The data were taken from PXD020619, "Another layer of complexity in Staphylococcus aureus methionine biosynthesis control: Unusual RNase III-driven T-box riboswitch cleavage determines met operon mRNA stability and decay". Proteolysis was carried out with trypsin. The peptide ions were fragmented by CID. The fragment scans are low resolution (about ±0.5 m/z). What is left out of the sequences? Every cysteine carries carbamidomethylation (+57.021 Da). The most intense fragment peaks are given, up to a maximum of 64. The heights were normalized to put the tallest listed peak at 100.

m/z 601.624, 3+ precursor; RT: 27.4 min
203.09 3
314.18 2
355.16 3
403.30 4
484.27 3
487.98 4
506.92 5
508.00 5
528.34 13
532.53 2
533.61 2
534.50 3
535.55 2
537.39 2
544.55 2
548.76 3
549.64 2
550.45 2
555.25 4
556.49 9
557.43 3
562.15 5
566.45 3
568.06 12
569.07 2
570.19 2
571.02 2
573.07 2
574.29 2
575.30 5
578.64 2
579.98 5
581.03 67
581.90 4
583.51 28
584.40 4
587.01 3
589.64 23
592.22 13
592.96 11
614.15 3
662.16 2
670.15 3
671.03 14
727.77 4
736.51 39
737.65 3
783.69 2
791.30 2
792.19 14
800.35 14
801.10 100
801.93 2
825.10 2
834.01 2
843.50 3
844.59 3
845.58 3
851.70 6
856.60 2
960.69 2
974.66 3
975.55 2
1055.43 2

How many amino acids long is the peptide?
15 residues in total.

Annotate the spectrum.
y8^2	506.92
y9^2 +V	556.49
y11^2 +ND	671.03
y12^2 +M	736.51
y13^2 +E	801.10
y14^3 +T	568.06
b2 +TT	203.09
b7	791.30
y13-18^3	528.34
b3-18	314.18
y13-18^2 or y13-17^2	792.19

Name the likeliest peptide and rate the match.
#1 TTEMNDVTNHQPNR[Label:13C(6)15N(4)]K[Label:13C(6)15N(2)]: 0.99

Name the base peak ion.
m/z 801.10 is labelled y13^2, which refers to the last 13 residues (EMNDVTNHQPNRK), charge 2+.

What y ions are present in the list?
y8, y9, y11, y12, y13 and y14.

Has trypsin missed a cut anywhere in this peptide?
Zero missed sites.